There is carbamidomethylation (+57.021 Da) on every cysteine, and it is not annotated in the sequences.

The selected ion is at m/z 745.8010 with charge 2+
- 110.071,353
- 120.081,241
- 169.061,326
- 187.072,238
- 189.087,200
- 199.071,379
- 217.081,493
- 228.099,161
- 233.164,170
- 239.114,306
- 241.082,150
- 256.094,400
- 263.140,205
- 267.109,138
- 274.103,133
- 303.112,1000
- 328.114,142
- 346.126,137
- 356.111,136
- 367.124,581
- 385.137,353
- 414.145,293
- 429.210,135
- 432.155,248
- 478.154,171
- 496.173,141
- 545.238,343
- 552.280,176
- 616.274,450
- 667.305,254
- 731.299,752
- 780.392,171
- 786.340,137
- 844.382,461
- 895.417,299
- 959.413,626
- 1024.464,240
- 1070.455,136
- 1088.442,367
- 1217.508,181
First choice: EGSEEDLDALEHM(+15.99)
Conf.: high, 95%
PTMs: oxidation on M13 | Formula: C59H91N15O28S | Precursor mass error: -0.3 ppm | Intensity explained: 79% | Bond coverage: 10 of 12 | Taxon: Homo sapiens | Measured neutral mass: 1489.587 Da
Identified fragments:
- 110.071,353 "immonium H"
- 120.081,241 "?"
- 169.061,326 "b2-18"
- 187.072,238 "b2"
- 189.087,200 "internal-SE-28"
- 199.071,379 "internal-SE-18"
- 217.081,493 "internal-SE"
- 228.099,161 "?"
- 233.164,170 "?"
- 239.114,306 "y2-64"
- 241.082,150 "?"
- 256.094,400 "b3-18"
- 263.140,205 "?"
- 267.109,138 "internal-EH"
- 274.103,133 "b3"
- 303.112,1000 "y2"
- 328.114,142 "internal-SEE-18"
- 346.126,137 "internal-SEE"
- 356.111,136 "?"
- 367.124,581 "?"
- 385.137,353 "b4-18"
- 414.145,293 "y3-18"
- 429.210,135 "?"
- 432.155,248 "y3"
- 478.154,171 "?"
- 496.173,141 "?"
- 545.238,343 "y4"
- 552.280,176 "y5-64"
- 616.274,450 "y5"
- 667.305,254 "y6-64"
- 731.299,752 "y6"
- 780.392,171 "y7-64"
- 786.340,137 "?"
- 844.382,461 "y7"
- 895.417,299 "y8-64"
- 959.413,626 "y8"
- 1024.464,240 "?"
- 1070.455,136 "y9-18"
- 1088.442,367 "y9"
- 1217.508,181 "y10"

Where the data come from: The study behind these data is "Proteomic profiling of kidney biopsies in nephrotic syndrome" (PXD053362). The sample was obtained from Homo sapiens. Experimental condition: material: laser-microdissected kidney biopsy tissue (FFPE); clinical group: idiopathic nephrotic syndrome. Cleavage enzyme: trypsin. For these measurements the instrument was Orbitrap Exploris 480 and fragmentation was done by HCD.